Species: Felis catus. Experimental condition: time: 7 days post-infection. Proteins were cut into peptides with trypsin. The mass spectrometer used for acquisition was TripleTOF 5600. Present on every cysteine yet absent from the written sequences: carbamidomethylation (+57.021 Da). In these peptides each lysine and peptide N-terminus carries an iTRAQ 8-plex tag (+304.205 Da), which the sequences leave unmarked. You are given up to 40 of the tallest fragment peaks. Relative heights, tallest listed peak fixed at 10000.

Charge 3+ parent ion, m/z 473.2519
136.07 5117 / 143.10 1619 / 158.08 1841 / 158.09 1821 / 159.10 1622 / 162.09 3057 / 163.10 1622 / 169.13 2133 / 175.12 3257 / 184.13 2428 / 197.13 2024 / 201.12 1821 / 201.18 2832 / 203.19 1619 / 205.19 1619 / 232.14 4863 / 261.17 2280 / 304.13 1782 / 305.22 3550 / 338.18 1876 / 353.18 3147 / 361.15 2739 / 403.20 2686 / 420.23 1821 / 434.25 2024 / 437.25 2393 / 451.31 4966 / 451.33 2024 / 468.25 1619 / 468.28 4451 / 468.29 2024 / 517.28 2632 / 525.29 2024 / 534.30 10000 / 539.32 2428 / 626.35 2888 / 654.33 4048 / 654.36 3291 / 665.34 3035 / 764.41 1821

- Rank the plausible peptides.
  {"YGEVMPVYR": "99%"}

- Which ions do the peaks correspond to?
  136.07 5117 [Imm-Y] / 143.10 1619 [?] / 158.08 1841 [?] / 158.09 1821 [y1-NH3] / 159.10 1622 [?] / 162.09 3057 [?] / 163.10 1622 [?] / 169.13 2133 [PV-CO internal] / 175.12 3257 [y1] / 184.13 2428 [?] / 197.13 2024 [PV internal] / 201.12 1821 [?] / 201.18 2832 [?] / 203.19 1619 [?] / 205.19 1619 [?] / 232.14 4863 [?] / 261.17 2280 [?] / 304.13 1782 [?] / 305.22 3550 [?] / 338.18 1876 [y2] / 353.18 3147 [?] / 361.15 2739 [?] / 403.20 2686 [?] / 420.23 1821 [?] / 434.25 2024 [?] / 437.25 2393 [y3] / 451.31 4966 [?] / 451.33 2024 [?] / 468.25 1619 [?] / 468.28 4451 [b1] / 468.29 2024 [?] / 517.28 2632 [?] / 525.29 2024 [b2] / 534.30 10000 [y4] / 539.32 2428 [?] / 626.35 2888 [a3] / 654.33 4048 [b3] / 654.36 3291 [?] / 665.34 3035 [y5] / 764.41 1821 [y6]

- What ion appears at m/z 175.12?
  The m/z 175.12 peak is y1, meaning the last residue (R), charge 1+.

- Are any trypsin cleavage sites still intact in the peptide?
  It has none.

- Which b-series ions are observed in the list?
  b1, b2 and b3.

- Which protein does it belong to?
  GOLD domain-containing protein (TMED8, A0ABI7ZSH6), residues 263 to 271.